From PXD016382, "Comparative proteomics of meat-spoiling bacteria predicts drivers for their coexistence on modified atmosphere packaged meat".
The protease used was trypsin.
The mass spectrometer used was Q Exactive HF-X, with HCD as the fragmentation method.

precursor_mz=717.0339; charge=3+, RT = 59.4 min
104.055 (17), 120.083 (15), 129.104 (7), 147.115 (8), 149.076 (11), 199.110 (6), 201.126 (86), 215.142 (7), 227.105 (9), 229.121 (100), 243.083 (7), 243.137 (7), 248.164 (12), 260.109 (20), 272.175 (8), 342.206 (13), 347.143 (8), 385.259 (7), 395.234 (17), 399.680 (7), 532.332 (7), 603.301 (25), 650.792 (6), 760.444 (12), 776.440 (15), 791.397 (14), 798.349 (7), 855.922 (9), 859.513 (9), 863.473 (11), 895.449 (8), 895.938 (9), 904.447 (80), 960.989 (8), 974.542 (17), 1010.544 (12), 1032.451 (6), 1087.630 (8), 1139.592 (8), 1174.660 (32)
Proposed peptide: DLLPEGFTHEFSPNGIFTK
Probability: 0.99
Molecular formula: C100H145N23O30
Explained intensity: 70%
Residues the ladder does not order: D1-L2, G6-H9, P13-I16
Peak annotations: 120.083 immonium F, 129.104 y(1)-H2O, 147.115 y(1), 199.110 int PE-CO, 201.126 a(2), 227.105 int PE, 229.121 b(2), 248.164 y(2), 342.206 b(3), 395.234 y(3), 603.301 y(16)+++, 776.440 y(7), 791.397 y(14)++, 855.922 y(15)++, 863.473 y(8), 895.449 y(16)-H2O++, 895.938 y(16)-NH3++, 904.447 y(16)++, 960.989 y(17)++, 1010.544 y(9), 1139.592 y(10)